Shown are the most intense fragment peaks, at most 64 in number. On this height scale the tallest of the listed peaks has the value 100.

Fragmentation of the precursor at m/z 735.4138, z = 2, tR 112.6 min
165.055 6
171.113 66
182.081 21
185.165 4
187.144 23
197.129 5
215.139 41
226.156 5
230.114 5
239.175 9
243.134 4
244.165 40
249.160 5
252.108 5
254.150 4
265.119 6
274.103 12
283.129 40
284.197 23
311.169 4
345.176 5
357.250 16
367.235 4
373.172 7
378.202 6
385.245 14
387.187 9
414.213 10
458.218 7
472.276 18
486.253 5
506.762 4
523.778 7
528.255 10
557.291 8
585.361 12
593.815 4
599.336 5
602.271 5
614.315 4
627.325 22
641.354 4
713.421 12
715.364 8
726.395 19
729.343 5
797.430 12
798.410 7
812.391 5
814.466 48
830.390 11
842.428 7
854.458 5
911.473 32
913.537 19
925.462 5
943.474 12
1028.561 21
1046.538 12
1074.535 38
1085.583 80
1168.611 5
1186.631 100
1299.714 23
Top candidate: AVITGDVTQIDLPK [confident, 99%]
Monoisotopic mass: 1468.8137 Da
Precursor mass error: -0.5 ppm
Matched intensity: 62%
Bonds covered: 11 of 13
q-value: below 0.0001
Source protein: PhoH-like protein (phoH, O67366)
Protein positions: 269-282
Stretches of unproven order: A1-V2, P13-K14
Explained peaks:
- b2, 171.113
- int IT-CO, 187.144
- int IT-H2O, 197.129
- int IT, 215.139
- y2-H2O, 226.156
- int TQ, 230.114
- y2, 244.165
- int TGD, 274.103
- b3, 284.197
- y3, 357.250
- b4-H2O, 367.235
- int TGDV, 373.172
- b4, 385.245
- int ITGD, 387.187
- y4, 472.276
- b6, 557.291
- y5, 585.361
- y11²⁺, 593.815
- y12-H2O²⁺, 641.354
- y6, 713.421
- y7, 814.466
- y8, 913.537
- y9, 1028.561
- y10, 1085.583
- y11-H2O, 1168.611
- y11, 1186.631
- y12, 1299.714

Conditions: Source species: Aquifex aeolicus. Recorded for this sample: strain: VF5; material: cells; medium: SME mineral medium with thiosulfate under H2/CO2; time: late exponential phase; extract: total protein extract (5% SDS), S-Trap digestion. The digest was prepared with trypsin. Instrument and fragmentation method: Q Exactive, HCD.